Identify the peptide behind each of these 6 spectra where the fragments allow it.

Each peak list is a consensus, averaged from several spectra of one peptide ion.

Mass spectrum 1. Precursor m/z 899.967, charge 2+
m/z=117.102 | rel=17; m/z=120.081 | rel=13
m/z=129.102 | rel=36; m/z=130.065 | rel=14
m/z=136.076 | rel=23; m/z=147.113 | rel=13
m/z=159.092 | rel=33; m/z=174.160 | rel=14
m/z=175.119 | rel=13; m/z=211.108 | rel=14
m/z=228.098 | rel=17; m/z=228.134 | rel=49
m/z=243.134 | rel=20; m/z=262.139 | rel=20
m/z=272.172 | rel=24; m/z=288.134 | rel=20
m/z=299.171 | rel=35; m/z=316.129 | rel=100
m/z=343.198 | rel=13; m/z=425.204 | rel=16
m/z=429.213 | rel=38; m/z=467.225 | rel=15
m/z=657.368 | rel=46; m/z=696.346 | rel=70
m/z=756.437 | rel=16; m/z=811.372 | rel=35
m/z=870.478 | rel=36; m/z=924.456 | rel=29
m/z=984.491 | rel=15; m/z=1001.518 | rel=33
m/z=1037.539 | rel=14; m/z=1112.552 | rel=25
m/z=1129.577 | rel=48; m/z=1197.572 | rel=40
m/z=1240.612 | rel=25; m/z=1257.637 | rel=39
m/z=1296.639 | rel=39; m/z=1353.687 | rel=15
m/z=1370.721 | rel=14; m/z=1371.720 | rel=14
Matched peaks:
343.20	y3 +PIN
657.37	y6 +GTR
756.44	y7 +V
870.48	y8 +N
1001.52	y9 +M
1129.58	y10 +Q
1257.64	y11 +Q
1370.72	y12 +L
316.13	b2 +WE
429.21	b3 +L
228.13	y2-H2O
984.49	y9-NH3
1112.55	y10-NH3
1240.61	y11-NH3
1353.69	y12-NH3
288.13	a2
243.13	internal-EL
159.09	immonium W
1371.72	y12 13C
Best match: WELLQQMNVGTRPIN
Estimated probability: 99%
Backbone bonds with an ion: 9 of 14 | From protein: Keratin, type II cytoskeletal 2 epidermal (KRT2, P35908) | Location: 210-224

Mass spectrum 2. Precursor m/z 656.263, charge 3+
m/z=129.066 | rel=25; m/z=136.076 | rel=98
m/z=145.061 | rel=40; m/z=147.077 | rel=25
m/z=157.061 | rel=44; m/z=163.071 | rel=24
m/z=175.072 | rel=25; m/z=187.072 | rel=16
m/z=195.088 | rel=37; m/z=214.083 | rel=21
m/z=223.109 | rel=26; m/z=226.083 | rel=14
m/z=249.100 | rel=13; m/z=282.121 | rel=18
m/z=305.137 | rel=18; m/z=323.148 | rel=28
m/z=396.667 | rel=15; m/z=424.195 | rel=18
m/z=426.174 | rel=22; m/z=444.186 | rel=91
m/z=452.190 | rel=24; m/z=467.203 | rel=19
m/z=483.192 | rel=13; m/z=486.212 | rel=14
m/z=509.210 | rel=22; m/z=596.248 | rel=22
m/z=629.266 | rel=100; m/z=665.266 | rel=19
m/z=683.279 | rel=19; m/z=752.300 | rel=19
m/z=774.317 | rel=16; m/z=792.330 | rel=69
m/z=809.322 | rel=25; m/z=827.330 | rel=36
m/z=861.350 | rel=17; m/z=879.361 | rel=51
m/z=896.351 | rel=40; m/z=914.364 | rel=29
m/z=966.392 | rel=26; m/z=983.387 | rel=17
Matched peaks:
163.07	y2 +GS
444.19	y5 +HGS
629.27	y7 +GQ
792.33	y8 +Y
396.67	y8++
879.36	y9 +S
966.39	y10 +S
187.07	b2 +GE
452.19	b4 +QH
509.21	b5 +G
596.25	b6 +S
683.28	b7 +S
827.33	b9 +SG
914.36	b10 +S
145.06	y2-H2O
426.17	y5-H2O
774.32	y8-H2O
861.35	y9-H2O
665.27	b7-H2O
752.30	b8-H2O
809.32	b9-H2O
896.35	b10-H2O
983.39	b11-H2O
424.20	a4
147.08	internal-SS-CO
157.06	internal-SS-H2O
175.07	internal-SS
195.09	internal-HG
282.12	internal-HGS
323.15	internal-QHG
486.21	internal-YGQH
136.08	immonium Y
Best match: GEQHGSSSGSSSSYGQHGSGS
Estimated probability: 99%
Backbone bonds with an ion: 13 of 20 | From protein: Hornerin (HRNR, Q86YZ3) | Location: 1910-1930

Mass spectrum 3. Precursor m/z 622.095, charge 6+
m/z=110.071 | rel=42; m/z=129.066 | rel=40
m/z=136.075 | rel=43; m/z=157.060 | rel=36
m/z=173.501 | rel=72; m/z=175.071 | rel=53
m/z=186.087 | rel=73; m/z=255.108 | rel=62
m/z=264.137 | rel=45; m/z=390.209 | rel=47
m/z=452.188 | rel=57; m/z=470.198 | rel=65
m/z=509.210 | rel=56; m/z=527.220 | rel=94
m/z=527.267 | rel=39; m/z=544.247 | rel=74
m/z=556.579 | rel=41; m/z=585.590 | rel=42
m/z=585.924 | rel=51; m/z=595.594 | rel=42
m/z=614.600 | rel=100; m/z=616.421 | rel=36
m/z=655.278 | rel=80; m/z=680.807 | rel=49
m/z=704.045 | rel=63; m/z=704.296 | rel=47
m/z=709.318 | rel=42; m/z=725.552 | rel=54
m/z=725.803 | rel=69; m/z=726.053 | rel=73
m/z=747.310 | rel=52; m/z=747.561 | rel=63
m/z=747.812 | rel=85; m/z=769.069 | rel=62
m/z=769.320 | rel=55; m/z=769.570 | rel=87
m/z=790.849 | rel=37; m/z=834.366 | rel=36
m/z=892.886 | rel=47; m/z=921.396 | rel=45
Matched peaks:
680.81	y13++
709.32	y14++ +G
790.85	y15++ +Y
834.37	y16++ +S
556.58	y16+++
585.59	y17+++ +S
921.40	y18++ +S
614.60	y18+++
470.20	b5
527.22	b6 +G
655.28	b7 +Q
452.19	b5-H2O
509.21	b6-H2O
255.11	b6-H2O++
157.06	internal-SS-H2O
175.07	internal-SS
186.09	internal-GQ
110.07	immonium H
136.08	immonium Y
585.92	y17+++ 13C
Best match: HGSTSGQSSSSGQHDSSSGQSSSYGQHESASHHASGRG
Estimated probability: 60%
Not ruled out: anything else (prob. 40%)

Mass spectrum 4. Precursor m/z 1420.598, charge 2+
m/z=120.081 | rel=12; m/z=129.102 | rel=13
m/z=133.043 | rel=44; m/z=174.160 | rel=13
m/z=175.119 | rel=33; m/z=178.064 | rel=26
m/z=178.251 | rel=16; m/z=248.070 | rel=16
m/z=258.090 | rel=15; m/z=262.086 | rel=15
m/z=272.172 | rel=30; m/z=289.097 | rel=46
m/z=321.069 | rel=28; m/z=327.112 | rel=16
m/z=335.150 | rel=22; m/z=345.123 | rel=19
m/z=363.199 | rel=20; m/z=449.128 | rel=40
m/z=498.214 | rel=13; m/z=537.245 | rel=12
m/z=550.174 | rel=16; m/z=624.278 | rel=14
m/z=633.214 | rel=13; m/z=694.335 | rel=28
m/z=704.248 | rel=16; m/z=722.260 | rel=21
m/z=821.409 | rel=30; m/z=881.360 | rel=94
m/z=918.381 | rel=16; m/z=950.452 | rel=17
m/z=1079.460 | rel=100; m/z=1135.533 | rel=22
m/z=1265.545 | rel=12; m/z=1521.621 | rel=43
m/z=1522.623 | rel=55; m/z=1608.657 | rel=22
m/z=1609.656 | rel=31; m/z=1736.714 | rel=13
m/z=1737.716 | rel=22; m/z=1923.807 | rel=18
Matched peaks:
175.12	y1 +R
335.15	y2 +C[Carbamidomethyl]
537.25	y4 +TT
624.28	y5 +S
881.36	y7 +PC[Carbamidomethyl]
1079.46	y9 +PT
1521.62	y13
1608.66	y14 +S
1736.71	y15 +Q
722.26	b6
918.38	b8 +PV
704.25	b6-H2O
327.11	internal-SPC[Carbamidomethyl]-H2O
345.12	internal-SPC[Carbamidomethyl]
449.13	internal-C[Carbamidomethyl]C[Carbamidomethyl]Q
550.17	internal-TC[Carbamidomethyl]C[Carbamidomethyl]Q
133.04	immonium C(cam)
1522.62	y13 13C
1609.66	y14 13C
1737.72	y15 13C
Best match: ATTC[Carbamidomethyl]C[Carbamidomethyl]QPVSVQSPC[Carbamidomethyl]GQPTPC[Carbamidomethyl]STTC[Carbamidomethyl]R
Estimated probability: 90%
Backbone bonds with an ion: 11 of 24 | From protein: Keratin-associated protein 2-2 (KRTAP2-2, Q9BYT5) | Location: 95-119

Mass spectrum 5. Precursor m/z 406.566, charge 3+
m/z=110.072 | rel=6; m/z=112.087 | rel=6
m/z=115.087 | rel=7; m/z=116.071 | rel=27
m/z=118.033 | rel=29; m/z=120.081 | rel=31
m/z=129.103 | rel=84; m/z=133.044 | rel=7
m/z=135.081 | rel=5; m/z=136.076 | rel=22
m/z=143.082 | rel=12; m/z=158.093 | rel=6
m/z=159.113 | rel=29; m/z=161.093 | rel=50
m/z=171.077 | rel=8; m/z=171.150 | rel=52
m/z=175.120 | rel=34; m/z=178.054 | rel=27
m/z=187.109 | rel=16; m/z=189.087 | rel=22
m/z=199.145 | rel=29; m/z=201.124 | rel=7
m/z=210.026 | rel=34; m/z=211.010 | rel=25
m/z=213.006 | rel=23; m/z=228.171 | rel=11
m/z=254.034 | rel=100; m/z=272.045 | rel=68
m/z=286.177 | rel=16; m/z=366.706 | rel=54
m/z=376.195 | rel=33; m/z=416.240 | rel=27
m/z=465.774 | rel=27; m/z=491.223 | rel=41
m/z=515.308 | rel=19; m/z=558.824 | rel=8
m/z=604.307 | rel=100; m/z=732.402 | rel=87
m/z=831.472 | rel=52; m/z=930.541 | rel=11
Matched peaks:
175.12	y1 +R
376.20	y3 +NS
491.22	y4 +D
604.31	y5 +L
732.40	y6 +K
366.71	y6++
831.47	y7 +V
416.24	y7++
930.54	y8 +V
465.77	y8++
515.31	y9++ +V
558.82	y10++ +S
189.09	b2 +TS
158.09	y1-NH3
171.08	b2-H2O
161.09	a2
159.11	internal-SV-CO
171.15	internal-VV-CO
187.11	internal-SV
199.15	internal-VV
228.17	internal-VK
286.18	internal-SVV
112.09	immonium R-NH3
Best match: TSVVVKLDNSR
Estimated probability: 99%
Backbone bonds with an ion: 9 of 10

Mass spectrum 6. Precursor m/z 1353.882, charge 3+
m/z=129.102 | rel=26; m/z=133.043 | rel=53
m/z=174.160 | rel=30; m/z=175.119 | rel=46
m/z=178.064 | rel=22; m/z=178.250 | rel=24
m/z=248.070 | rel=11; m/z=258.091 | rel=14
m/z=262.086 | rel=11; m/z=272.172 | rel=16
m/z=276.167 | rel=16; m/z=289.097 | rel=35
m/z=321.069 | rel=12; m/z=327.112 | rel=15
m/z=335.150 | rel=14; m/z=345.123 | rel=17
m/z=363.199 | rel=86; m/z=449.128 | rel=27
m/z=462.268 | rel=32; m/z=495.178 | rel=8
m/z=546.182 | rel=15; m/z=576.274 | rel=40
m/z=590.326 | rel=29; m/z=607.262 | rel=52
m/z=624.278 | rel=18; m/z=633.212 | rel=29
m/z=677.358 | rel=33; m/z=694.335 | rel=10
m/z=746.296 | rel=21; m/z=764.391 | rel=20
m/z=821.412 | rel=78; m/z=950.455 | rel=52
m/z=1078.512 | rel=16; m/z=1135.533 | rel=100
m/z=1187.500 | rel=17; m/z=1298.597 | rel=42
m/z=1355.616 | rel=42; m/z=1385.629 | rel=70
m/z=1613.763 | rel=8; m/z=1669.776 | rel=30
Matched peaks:
175.12	y1 +R
276.17	y2 +T
363.20	y3 +S
462.27	y4 +V
590.33	y6 +GA
677.36	y7 +S
764.39	y8 +S
821.41	y9 +G
950.46	y10 +E
1078.51	y11 +Q
1135.53	y12 +G
1298.60	y13 +Y
1385.63	y14 +S
1669.78	y18
248.07	internal-SC[Carbamidomethyl]
289.10	internal-C[Carbamidomethyl]Q
321.07	internal-C[Carbamidomethyl]C[Carbamidomethyl]
327.11	internal-PSC[Carbamidomethyl]-H2O
345.12	internal-PSC[Carbamidomethyl]
449.13	internal-C[Carbamidomethyl]C[Carbamidomethyl]Q
546.18	internal-C[Carbamidomethyl]C[Carbamidomethyl]QP
633.21	internal-PSC[Carbamidomethyl]C[Carbamidomethyl]Q
746.30	internal-PSC[Carbamidomethyl]C[Carbamidomethyl]QI
133.04	immonium C(cam)
Best match: ETSC[Carbamidomethyl]C[Carbamidomethyl]QPSC[Carbamidomethyl]C[Carbamidomethyl]QISSC[Carbamidomethyl]GTGC[Carbamidomethyl]GIGGGISYGQEGSSGAVSTR
Estimated probability: 90%
Backbone bonds with an ion: 14 of 38 | From protein: Keratin-associated protein 1-5 (KRTAP1-5, Q9BYS1) | Location: 77-115

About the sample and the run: Sampled organism(s): Homo sapiens. Peptide fragmentation: HCD.